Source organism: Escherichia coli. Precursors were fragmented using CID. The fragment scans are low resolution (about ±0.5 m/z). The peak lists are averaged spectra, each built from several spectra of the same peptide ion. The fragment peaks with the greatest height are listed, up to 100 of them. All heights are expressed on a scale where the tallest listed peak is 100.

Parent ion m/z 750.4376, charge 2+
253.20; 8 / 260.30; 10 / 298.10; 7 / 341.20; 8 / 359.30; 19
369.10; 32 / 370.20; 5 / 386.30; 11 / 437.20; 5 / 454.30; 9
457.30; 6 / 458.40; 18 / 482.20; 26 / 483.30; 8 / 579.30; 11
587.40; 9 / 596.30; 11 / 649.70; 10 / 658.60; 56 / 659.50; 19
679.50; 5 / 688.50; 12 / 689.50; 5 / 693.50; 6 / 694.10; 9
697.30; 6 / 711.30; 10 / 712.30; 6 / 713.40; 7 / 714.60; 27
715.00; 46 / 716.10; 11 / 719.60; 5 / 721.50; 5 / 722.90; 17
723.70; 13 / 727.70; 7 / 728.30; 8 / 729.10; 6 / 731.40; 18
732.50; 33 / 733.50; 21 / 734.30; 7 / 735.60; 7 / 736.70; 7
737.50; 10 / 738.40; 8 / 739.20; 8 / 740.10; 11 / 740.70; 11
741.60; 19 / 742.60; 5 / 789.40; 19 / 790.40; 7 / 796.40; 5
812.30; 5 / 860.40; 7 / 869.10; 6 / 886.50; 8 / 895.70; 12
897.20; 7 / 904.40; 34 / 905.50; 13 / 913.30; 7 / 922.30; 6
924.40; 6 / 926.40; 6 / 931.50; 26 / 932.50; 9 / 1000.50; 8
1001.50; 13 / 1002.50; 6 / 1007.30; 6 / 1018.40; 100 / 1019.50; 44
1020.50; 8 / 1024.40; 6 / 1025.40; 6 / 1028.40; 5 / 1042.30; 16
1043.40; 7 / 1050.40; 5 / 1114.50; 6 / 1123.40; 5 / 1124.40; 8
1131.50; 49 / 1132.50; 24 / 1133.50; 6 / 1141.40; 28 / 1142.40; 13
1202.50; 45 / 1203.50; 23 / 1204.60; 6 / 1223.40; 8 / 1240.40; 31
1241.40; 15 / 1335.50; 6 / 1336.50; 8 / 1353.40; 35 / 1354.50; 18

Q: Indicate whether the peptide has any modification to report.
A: None.

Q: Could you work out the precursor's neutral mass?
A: From (m/z − 1.00728) × 2 we get 1498.861 Da.

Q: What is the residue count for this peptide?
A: Its length is 14 residues.

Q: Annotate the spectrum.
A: 789.40 is y7, 904.40 is y8 +D, 1018.40 is y9 +N, 1131.50 is y10 +L, 1202.50 is y11 +A, 658.60 is y12²⁺ +I, 298.10 is b3 +IAI, 369.10 is b4 +A, 482.20 is b5 +L, 596.30 is b6 +N, 711.30 is b7 +D, 812.30 is b8 +T, 913.30 is b9 +T, 1042.30 is b10 +E, 1141.40 is b11 +V, 1114.50 is y10-NH3, 579.30 is b6-NH3, 1024.40 is b10-H2O, 1025.40 is b10-NH3, 1123.40 is b11-H2O, 1124.40 is b11-NH3, 454.30 is a5, 341.20 is a4 or y3-H2O, 741.60 is parent-H2O²⁺, 370.20 is b4+i, 483.30 is b5+i, 712.30 is b7+i, 790.40 is y7+i, 905.50 is y8+i, 1019.50 is y9+i, 1043.40 is b10+i, 1132.50 is y10+i, 1142.40 is b11+i, 1203.50 is y11+i

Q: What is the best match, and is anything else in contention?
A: {"IAIALNDTTEVVIK": "near certain, 99%"}

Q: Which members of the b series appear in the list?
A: b3, b4, b5, b6, b7, b8, b9, b10 and b11.